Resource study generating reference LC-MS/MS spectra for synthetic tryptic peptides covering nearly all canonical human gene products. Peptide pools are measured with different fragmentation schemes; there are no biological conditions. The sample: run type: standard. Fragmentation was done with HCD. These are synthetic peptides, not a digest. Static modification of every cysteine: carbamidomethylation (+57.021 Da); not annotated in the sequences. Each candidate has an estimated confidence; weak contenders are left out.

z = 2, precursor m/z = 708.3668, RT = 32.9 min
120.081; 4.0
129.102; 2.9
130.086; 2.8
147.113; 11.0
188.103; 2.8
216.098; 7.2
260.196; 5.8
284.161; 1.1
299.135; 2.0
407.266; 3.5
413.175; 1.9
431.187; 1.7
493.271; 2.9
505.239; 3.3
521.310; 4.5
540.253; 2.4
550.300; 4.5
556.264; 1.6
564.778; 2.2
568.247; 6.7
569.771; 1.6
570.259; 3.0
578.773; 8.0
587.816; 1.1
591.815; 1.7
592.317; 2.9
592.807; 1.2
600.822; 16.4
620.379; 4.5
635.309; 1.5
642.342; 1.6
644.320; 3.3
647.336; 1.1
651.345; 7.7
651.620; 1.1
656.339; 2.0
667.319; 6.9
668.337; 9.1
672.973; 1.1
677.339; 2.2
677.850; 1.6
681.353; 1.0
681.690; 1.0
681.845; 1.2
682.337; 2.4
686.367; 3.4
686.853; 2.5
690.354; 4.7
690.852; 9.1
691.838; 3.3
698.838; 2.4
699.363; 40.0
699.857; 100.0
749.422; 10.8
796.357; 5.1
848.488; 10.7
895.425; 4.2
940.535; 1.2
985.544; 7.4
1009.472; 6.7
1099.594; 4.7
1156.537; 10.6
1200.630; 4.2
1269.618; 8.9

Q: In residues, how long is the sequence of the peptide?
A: Peptide length = 12 residues.

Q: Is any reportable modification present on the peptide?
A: Modifications to report: none.

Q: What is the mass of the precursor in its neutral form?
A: 1414.719 Da. Working: subtract the proton mass 1.00728 from the m/z, then multiply by 2.

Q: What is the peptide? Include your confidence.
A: NTTNHVEVNFIK
Estimated probability: 99%

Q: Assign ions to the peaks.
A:
* 120.081 = Imm-F
* 129.102 = y1-H2O
* 130.086 = y1-NH3
* 147.113 = y1
* 188.103 = a2
* 216.098 = b2
* 260.196 = y2
* 299.135 = b3-H2O
* 407.266 = y3
* 413.175 = b4-H2O
* 431.187 = b4
* 493.271 = y8 2+
* 505.239 = b9 2+
* 521.310 = y4
* 540.253 = a5
* 550.300 = y9 2+
* 568.247 = b5
* 569.771 = b10-H2O 2+
* 570.259 = b10-NH3 2+
* 578.773 = b10 2+
* 591.815 = y10-H2O 2+
* 592.317 = y10-NH3 2+
* 600.822 = y10 2+
* 620.379 = y5
* 635.309 = b11 2+
* 642.342 = y11-H2O 2+
* 651.345 = y11 2+
* 667.319 = b6
* 699.363 = precursor-H2O 2+
* 699.857 = precursor-NH3 2+
* 749.422 = y6
* 796.357 = b7
* 848.488 = y7
* 895.425 = b8
* 985.544 = y8
* 1009.472 = b9
* 1099.594 = y9
* 1156.537 = b10
* 1200.630 = y10
* 1269.618 = b11